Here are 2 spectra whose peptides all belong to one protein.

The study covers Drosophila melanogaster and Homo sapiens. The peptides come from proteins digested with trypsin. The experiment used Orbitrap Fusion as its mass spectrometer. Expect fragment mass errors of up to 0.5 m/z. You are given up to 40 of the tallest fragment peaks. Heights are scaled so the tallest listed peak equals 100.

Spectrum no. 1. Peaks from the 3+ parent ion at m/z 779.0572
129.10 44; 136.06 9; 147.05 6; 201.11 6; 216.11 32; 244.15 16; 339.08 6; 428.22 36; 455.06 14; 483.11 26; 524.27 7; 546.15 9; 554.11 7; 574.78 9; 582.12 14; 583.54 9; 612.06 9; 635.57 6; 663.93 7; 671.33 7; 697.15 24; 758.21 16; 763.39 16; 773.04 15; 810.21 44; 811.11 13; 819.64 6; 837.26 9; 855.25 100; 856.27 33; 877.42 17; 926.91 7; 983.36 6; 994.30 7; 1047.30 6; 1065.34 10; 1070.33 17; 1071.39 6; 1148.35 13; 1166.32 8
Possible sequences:
  [-17.0265]-QAYHVDLPSATVSKPPDSQSPK [99%]
Matched peaks: 129.10 -> y1-H2O, 136.06 -> immonium Y, 147.05 -> y1, 244.15 -> y2, 428.22 -> y8^2, 455.06 -> a4, 483.11 -> b4, 546.15 -> y5, 554.11 -> a5, 574.78 -> b11-H2O^2, 582.12 -> b5, 583.54 -> b11^2, 635.57 -> y12^2, 663.93 -> y19^3, 671.33 -> y13^2, 697.15 -> b6, 758.21 -> y7, 763.39 -> y15^2, 773.04 -> precursor-H2O^3, 810.21 -> b7, 811.11 -> b7+i, 819.64 -> y16^2, 837.26 -> y8-H2O, 855.25 -> y8, 856.27 -> y8+i, 877.42 -> y17^2, 926.91 -> y18^2, 983.36 -> y9, 994.30 -> b9, 1047.30 -> b10-H2O, 1065.34 -> b10, 1070.33 -> y10, 1071.39 -> y10+i, 1148.35 -> b11-H2O, 1166.32 -> b11

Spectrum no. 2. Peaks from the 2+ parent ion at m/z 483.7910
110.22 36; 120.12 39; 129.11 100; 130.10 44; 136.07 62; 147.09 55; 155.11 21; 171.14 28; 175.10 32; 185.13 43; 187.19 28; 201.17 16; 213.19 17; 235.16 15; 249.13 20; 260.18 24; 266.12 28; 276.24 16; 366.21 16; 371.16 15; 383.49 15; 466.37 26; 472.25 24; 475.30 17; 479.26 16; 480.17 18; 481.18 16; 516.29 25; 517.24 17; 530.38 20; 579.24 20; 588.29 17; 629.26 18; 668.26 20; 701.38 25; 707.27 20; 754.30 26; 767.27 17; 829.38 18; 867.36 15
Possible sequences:
  HQLTVQLK [99%]
Matched peaks: 129.11 -> y1-H2O, 147.09 -> y1, 249.13 -> b2-NH3, 260.18 -> y2, 266.12 -> b2, 371.16 -> y3-NH3, 480.17 -> b4, 579.24 -> b5, 588.29 -> y5, 701.38 -> y6, 707.27 -> b6, 829.38 -> y7

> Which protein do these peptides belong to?
LD41464p (Dmel\CG17002, Q7JQT8, Drosophila melanogaster).

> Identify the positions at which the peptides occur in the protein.
HQLTVQLK (90-97), QAYHVDLPSATVSKPPDSQSPK (237-258).

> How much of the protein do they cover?
The peptides cover 30 of the 421 residues, i.e. 7%.